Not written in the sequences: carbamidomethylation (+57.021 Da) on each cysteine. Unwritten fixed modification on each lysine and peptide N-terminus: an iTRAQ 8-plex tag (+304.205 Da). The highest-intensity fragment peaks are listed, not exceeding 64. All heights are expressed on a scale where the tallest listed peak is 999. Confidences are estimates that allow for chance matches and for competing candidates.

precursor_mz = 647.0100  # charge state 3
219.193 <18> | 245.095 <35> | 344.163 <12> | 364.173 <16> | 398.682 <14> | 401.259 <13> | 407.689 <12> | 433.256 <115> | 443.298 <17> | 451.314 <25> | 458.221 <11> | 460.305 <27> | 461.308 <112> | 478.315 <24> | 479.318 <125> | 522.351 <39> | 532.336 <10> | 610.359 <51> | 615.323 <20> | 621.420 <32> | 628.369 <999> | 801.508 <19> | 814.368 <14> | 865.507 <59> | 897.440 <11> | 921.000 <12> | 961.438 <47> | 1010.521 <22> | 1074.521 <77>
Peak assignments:
internal PM(+15.99)V: 344.163
y1: 451.314
y2: 522.351
y3: 621.420
y5-CH4SO: 801.508
b4: 814.368
y5: 865.507
b5-CH4SO: 897.440
b5: 961.438
b6-CH4SO: 1010.521
b6: 1074.521
Rank 1: QM(+15.99)M(+15.99)SFLPM(+15.99)VAK
Conf.: high, 90%
Alternative assignments: QM(+15.99)M(+15.99)SFLP(+15.99)MVAK - very low, 5%
The fragments leave the site open.
Mods: oxidation on M2, oxidation on M3 and oxidation on M8; Calculated mass: 1938.0238 Da; Error: -8.1 ppm; Intensity explained: 18%; Neutral mass: 1938.008 Da; Order not fixed by the main ion series: Q1-S4, P7-M8

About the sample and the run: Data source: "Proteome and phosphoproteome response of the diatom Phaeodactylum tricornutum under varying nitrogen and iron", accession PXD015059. The sample derives from Phaeodactylum tricornutum. The sample: material: cells; fraction: fraction 4. Mass spectrometer used: LTQ Orbitrap Velos.